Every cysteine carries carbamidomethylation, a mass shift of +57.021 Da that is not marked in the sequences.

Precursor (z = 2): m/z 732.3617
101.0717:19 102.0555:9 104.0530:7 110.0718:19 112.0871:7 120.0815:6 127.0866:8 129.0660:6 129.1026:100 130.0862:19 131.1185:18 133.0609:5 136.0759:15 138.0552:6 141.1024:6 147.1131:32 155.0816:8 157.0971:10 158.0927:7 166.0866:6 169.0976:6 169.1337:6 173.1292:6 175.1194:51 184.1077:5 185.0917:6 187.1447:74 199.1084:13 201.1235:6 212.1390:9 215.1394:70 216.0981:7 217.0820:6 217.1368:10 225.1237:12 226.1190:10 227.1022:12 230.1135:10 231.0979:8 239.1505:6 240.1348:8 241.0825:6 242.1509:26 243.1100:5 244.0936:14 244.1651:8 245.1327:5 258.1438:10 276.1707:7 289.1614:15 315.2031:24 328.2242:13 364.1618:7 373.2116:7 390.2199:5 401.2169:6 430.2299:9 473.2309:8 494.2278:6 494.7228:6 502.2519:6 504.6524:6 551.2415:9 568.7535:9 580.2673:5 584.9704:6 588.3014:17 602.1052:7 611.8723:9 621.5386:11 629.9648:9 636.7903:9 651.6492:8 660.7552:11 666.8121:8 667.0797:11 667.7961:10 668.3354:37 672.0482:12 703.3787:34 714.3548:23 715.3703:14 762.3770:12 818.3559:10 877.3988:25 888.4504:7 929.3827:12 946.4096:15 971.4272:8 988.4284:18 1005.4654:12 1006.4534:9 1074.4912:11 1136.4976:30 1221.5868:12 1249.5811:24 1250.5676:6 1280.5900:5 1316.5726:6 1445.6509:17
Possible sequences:
  TIIMQDESKENR | 99%
Modifications: none | Chemical formula: C59H102N18O23S | Monoisotopic mass: 1462.7086 Da | Explained intensity: 31% | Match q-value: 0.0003 | From protein: Dedicator of cytokinesis protein 5 (DOCK5, Q9H7D0) | Location: 1209-1220 | Neutral mass: 1462.709 Da
Peak assignments: 101.0717 [Imm-Q]; 102.0555 [Imm-E]; 104.0530 [Imm-M]; 112.0871 [Imm-R-NH3]; 158.0927 [y_1-NH3]; 175.1194 [y_1]; 187.1447 [a_2]; 215.1394 [b_2]; 289.1614 [y_2]; 328.2242 [b_3]; 494.2278 [y_8-H2O++]; 494.7228 [y_8-NH3++]; 568.7535 [y_9++]; 636.7903 [b_11-NH3++]; 762.3770 [y_6]; 877.3988 [y_7]; 988.4284 [y_8-NH3]; 1005.4654 [y_8]; 1136.4976 [y_9]; 1249.5811 [y_10]

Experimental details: Organism of origin: Homo sapiens. The sample: strain: HCT116 RAD21-mAID-mClover OsTIR1; material: chromatin-bound protein immunoprecipitate. Protease: trypsin. For these measurements the instrument was Q Exactive. Charge deconvolution was applied to those fragments whose charge was readable.